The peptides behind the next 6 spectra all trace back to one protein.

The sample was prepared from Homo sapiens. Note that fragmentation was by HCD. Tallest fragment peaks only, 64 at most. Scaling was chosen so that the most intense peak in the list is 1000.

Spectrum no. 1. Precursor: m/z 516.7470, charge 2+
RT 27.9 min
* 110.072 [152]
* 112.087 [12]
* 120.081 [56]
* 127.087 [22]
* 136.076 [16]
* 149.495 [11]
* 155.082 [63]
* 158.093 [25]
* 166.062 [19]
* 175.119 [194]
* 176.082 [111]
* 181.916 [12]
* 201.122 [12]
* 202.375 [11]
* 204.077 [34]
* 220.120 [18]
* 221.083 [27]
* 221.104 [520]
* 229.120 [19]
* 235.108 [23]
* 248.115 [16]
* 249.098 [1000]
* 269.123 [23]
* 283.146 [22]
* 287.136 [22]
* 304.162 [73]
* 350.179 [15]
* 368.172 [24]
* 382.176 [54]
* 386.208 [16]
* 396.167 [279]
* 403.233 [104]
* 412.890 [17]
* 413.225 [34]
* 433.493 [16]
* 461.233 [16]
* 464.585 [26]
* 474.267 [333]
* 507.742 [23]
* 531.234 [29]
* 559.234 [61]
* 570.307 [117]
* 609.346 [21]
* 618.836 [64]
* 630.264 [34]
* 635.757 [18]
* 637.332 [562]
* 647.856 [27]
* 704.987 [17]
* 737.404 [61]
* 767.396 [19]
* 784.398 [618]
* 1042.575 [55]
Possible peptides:
#1 [Gln->pyro-Glu]-QHFYAVER 0.99
Assigned peaks: 249.098 b2 | 784.398 y6 | 637.332 y5 | 221.104 a2 | 474.267 y4 | 396.167 b3 | 175.119 y1 | 110.072 imm(H) | 403.233 y3 | 304.162 y2 | 559.234 b4 | 120.081 imm(F) | 382.176 FYA internal | 630.264 b5 | 531.234 a4 | 158.093 y1-NH3 | 368.172 a3 | 507.742 p-H2O++ | 235.108 YA internal | 287.136 y2-NH3 | 229.120 VE internal | 461.233 y7++ | 136.076 imm(Y) | 386.208 y3-NH3 | 112.087 imm(R-NH3) | 201.122 VE-CO internal

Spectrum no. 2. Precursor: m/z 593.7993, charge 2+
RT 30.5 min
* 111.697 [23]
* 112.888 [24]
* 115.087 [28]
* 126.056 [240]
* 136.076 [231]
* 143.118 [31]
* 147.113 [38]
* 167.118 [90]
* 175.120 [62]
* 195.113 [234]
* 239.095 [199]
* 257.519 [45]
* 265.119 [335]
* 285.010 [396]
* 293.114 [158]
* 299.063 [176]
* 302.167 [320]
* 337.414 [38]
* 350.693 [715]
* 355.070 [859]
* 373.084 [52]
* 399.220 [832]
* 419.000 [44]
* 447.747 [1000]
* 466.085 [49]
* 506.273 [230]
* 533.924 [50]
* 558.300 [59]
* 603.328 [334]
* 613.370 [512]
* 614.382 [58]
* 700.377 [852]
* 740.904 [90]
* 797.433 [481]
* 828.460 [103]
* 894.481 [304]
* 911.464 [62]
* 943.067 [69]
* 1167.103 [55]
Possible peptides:
#1 YEPPPPPAYR 0.99
Assigned peaks: 447.747 y8++ | 700.377 y6 | 399.220 y7++ | 350.693 y6++ | 797.433 y7 | 265.119 a2 | 603.328 y5 | 302.167 y5++ | 894.481 y8 | 195.113 PP internal | 136.076 imm(Y) | 506.273 y4 | 293.114 b2 | 167.118 PP-CO internal | 175.120 y1

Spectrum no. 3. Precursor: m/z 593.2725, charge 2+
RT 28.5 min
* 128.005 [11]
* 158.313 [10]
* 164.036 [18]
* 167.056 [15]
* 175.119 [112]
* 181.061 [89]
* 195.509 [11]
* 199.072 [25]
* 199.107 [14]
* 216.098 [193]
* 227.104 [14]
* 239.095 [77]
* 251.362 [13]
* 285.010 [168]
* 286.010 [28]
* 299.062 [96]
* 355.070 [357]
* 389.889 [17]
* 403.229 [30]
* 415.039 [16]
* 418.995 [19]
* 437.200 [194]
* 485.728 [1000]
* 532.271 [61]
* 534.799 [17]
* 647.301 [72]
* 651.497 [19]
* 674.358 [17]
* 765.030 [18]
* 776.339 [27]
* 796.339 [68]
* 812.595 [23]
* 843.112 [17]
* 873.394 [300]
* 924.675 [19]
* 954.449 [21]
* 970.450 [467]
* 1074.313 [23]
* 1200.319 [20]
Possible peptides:
#1 SQPPEDELDR 0.99
Assigned peaks: 485.728 y8++ | 970.450 y8 | 873.394 y7 | 437.200 y7++ | 216.098 b2 | 175.119 y1 | 647.301 y5 | 532.271 y4 | 403.229 y3 | 776.339 y6 | 199.072 b2-NH3 | 227.104 PE internal | 199.107 PE-CO internal

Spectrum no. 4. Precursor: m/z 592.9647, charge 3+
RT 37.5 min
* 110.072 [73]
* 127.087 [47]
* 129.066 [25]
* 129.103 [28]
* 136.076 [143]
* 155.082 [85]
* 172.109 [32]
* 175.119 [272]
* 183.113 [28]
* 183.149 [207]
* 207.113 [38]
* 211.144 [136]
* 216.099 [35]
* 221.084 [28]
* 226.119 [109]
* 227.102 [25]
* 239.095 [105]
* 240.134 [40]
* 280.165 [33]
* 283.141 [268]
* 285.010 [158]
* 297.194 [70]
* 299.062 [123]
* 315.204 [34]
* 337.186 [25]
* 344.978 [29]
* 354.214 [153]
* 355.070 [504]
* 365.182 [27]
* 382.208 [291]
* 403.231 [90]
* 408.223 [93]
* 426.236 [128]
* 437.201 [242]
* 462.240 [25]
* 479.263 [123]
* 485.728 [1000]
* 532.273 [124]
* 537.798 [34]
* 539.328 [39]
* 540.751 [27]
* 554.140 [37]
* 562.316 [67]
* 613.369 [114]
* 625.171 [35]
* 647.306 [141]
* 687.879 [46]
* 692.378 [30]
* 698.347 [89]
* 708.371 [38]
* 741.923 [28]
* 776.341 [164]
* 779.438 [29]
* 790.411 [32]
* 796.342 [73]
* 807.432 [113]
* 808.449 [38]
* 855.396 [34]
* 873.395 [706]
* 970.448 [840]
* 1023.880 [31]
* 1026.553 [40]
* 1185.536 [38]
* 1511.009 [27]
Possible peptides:
#1 GPQVPLSQPPEDELDR 0.99
Assigned peaks: 485.728 y8++ | 970.448 y8 | 873.395 y7 | 382.208 b4 | 175.119 y1 | 283.141 b3 | 437.201 y7++ | 183.149 PL-CO internal | 776.341 y6 | 354.214 a4 | 647.306 y5 | 211.144 PL internal | 426.236 PLSQ internal | 532.273 y4 | 479.263 b5 | 807.432 b8 | 226.119 PQ internal | 403.231 y3 | 698.347 y12++ | 155.082 b2 | 127.087 a2 | 1185.536 y10 | 216.099 SQ internal | 790.411 b8-NH3 | 779.438 a8 | 365.182 b4-NH3 | 540.751 y9-H2O++ | 227.102 PE internal | 462.240 b5-NH3

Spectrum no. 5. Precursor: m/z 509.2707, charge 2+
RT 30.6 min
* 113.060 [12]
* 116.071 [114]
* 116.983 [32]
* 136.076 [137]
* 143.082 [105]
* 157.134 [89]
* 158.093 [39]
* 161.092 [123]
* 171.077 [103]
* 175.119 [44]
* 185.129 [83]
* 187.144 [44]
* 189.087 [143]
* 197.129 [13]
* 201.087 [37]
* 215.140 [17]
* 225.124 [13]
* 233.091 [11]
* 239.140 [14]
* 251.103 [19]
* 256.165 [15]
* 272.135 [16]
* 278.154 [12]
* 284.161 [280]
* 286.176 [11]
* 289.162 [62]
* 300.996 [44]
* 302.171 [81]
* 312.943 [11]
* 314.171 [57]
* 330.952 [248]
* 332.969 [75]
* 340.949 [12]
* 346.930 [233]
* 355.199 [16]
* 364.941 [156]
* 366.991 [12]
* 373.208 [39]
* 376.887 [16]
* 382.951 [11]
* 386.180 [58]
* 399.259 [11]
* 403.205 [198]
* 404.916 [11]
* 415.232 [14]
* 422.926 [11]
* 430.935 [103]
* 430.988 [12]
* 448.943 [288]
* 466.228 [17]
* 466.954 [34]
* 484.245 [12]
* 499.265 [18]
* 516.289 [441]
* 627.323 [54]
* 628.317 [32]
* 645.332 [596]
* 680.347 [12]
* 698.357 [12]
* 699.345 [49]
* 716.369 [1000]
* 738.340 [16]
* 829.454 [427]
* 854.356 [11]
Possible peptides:
#1 STLAELNGGR 0.99
Assigned peaks: 716.369 y7 | 645.332 y6 | 516.289 y5 | 829.454 y8 | 284.161 b3-H2O | 403.205 y4 | 189.087 b2 | 161.092 a2 | 171.077 b2-H2O | 157.134 LA-CO internal | 185.129 LA internal | 302.171 b3 | 289.162 y3 | 386.180 y4-NH3 | 314.171 LAE internal | 627.323 y6-H2O | 699.345 y7-NH3 | 187.144 TL-CO internal | 175.119 y1 | 158.093 y1-NH3 | 373.208 b4 | 201.087 AE internal | 499.265 y5-NH3 | 215.140 TL internal | 355.199 b4-H2O | 272.135 y3-NH3 | 415.232 y8++ | 197.129 TL-H2O internal | 484.245 b5-H2O | 698.357 y7-H2O | 286.176 TLA internal

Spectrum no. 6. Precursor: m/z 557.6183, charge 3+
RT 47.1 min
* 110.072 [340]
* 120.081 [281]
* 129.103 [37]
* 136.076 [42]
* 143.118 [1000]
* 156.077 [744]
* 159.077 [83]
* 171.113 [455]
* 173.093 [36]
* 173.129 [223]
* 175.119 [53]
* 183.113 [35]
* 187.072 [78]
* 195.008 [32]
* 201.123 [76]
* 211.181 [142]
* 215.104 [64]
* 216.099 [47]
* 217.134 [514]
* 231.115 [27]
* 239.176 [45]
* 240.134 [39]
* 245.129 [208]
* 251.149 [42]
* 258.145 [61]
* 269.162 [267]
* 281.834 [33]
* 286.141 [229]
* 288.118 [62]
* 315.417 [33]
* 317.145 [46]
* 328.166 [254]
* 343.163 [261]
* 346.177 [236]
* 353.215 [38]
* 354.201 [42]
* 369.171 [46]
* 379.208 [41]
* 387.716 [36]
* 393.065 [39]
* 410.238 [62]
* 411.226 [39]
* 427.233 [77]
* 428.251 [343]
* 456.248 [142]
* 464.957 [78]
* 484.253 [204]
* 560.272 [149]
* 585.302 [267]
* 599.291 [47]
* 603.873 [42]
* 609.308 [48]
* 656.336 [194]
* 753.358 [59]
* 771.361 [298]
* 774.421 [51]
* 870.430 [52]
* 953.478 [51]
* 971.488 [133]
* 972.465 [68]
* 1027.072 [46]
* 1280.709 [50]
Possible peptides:
#1 GLDGIPFTVDATSQIH 0.99
Assigned peaks: 143.118 a2 | 156.077 y1 | 217.134 PF-CO internal | 171.113 b2 | 428.251 a5 | 110.072 imm(H) | 771.361 y7 | 120.081 imm(F) | 585.302 y5 | 269.162 y2 | 343.163 b4 | 328.166 PFT-H2O internal | 346.177 PFT internal | 286.141 b3 | 173.129 TV-CO internal | 245.129 PF internal | 484.253 y4 | 656.336 y6 | 560.272 PFTVD internal | 456.248 b5 | 971.488 y9 | 159.077 DA-CO internal | 187.072 DA internal | 201.123 TV internal | 215.104 VD internal | 288.118 DAT internal | 258.145 a3 | 753.358 y7-H2O | 870.430 y8 | 953.478 y9-H2O | 216.099 SQ internal | 317.145 TSQ internal | 251.149 y2-H2O | 379.208 y3-H2O | 173.093 AT internal | 183.113 TV-H2O internal

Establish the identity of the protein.
Thyroid receptor-interacting protein 6 (TRIP6, Q15654).

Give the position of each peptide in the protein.
STLAELNGGR (102-111), YEPPPPPAYR (123-132), GPQVPLSQPPEDELDR (243-258), SQPPEDELDR (249-258), QHFYAVER (317-324), GLDGIPFTVDATSQIH (371-386).

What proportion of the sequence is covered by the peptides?
Of 476 residues, they cover 60 (13%).